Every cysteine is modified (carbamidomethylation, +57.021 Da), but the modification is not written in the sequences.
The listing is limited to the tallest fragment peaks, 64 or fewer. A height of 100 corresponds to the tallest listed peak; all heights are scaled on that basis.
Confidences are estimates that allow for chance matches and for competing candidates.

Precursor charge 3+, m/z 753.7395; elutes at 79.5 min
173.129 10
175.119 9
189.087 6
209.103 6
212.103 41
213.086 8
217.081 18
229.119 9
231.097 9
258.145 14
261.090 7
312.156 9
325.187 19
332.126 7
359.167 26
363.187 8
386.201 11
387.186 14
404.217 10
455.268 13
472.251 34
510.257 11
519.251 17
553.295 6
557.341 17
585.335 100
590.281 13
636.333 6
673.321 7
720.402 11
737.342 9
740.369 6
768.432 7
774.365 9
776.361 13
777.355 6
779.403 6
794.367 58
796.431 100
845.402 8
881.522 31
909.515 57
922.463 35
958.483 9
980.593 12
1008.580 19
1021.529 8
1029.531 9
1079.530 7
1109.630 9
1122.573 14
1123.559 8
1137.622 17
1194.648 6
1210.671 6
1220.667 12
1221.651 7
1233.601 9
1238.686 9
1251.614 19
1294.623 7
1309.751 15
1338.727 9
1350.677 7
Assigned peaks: nothing assigned
Interpretation: no reliable match
Neutral mass: 2258.197 Da

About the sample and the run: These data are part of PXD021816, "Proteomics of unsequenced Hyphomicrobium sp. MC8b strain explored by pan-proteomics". Organism of origin: Hyphomicrobium sp. MC8b. Sample details: strain: MC8b; material: cells; medium: mineral minimal medium; time: exponential phase; genome: PRJEB40967. Digestion: trypsin. Instrument | Q Exactive HF.